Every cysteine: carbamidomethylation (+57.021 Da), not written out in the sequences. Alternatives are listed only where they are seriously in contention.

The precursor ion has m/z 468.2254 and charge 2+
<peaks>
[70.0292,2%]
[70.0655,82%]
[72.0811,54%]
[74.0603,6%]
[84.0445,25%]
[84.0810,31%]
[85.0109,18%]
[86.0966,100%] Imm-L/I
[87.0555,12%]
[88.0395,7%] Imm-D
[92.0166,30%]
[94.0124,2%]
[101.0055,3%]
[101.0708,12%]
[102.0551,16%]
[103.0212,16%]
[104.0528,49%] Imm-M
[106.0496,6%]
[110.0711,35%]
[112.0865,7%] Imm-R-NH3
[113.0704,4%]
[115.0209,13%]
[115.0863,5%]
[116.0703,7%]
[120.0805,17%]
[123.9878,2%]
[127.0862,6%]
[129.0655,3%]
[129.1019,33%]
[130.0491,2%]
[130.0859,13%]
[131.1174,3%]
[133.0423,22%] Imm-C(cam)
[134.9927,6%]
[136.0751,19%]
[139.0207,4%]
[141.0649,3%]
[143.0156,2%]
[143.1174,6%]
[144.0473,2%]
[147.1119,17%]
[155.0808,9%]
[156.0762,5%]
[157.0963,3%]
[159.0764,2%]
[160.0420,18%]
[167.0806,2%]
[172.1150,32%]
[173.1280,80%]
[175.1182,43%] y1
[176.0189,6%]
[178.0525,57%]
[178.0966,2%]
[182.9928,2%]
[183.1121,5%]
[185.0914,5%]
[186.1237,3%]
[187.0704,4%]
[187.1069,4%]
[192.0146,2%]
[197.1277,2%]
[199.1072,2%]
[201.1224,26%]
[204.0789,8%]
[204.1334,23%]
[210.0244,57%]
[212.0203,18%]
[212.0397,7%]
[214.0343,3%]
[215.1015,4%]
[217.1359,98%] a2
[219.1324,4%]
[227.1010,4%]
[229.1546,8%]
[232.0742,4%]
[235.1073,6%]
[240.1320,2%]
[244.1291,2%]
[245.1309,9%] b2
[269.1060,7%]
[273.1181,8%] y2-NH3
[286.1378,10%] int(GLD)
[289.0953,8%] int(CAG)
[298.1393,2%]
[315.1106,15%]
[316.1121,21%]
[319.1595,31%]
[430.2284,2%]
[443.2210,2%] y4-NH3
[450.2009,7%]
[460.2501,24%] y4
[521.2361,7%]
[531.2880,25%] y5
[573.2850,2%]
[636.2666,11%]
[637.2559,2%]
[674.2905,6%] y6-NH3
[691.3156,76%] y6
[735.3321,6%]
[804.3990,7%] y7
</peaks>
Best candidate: MICAGLDR [very strong, 99%]
PTMs: only the fixed ones | Formula: C37H66N12O12S2 | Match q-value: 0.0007 | Protein match: Kallikrein-10 (KLK10, O43240) | Organism: Homo sapiens | Measured neutral mass: 934.436 Da | Cleavage: one end was not made by the enzyme | Residues whose order the peaks leave open: G5-D7

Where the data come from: In terms of species, the sample is from Homo sapiens. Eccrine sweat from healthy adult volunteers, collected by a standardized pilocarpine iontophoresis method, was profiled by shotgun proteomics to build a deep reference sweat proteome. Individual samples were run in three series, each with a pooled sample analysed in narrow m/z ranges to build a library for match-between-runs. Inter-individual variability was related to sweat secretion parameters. Sample conditions: material: eccrine sweat; clinical group: healthy. The protease used was trypsin. Tandem mass spectra were obtained on Q Exactive Plus. Fragments with a clear isotope pattern were recalculated as singly charged ions.